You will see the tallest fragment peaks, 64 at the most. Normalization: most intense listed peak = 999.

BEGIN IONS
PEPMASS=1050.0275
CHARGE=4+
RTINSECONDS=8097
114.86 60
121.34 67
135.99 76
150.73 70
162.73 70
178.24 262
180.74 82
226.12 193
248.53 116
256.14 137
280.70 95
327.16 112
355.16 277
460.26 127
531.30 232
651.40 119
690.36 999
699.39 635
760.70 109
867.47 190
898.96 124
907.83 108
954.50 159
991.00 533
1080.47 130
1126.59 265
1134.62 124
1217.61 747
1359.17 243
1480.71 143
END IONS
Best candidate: [TMT6plex]-TEAPAPASATPQEPWPGPTTPSPTSRPPWAVDPAFAER
Reliability: 0.90
PTMs: a TMT 6/10/11-plex tag on the N-terminus
Calculated monoisotopic mass: 4196.0806 Da
Precursor error: +0.1 ppm
Intensity explained: 73%
Backbone bonds with an ion: 11 of 37
Protein: PDZ and LIM domain protein 7 (PDLIM7, A0ABI7Y8F4)
Residues: 162-199
Organism: Felis catus
Precursor neutral mass: 4196.081 Da
Order not fixed by the main ion series: T1-E2, P4-A5, P6-A7, A9-T10, P11-E13, P14-W15, P16-T20, P21-S22, P23-D32, P33-R38
Peak annotations: y(6) (690.36), y(16)(2+) (898.96), y(18)(2+) (991.00), y(23)(2+) (1217.61), y(25)(2+) (1359.17), b(2) (460.26), b(3) (531.30), b(5) (699.39), b(7) (867.47), b(8) (954.50), b(10) (1126.59), int. PQ (226.12), int. TPQ (327.16), int. PQE (355.16)

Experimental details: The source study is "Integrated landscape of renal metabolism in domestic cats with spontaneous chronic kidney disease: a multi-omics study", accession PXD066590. Sampled organism(s): Felis catus. The sample: material: kidney cortex. The sample was digested using trypsin. Source instrument: Orbitrap Fusion Lumos.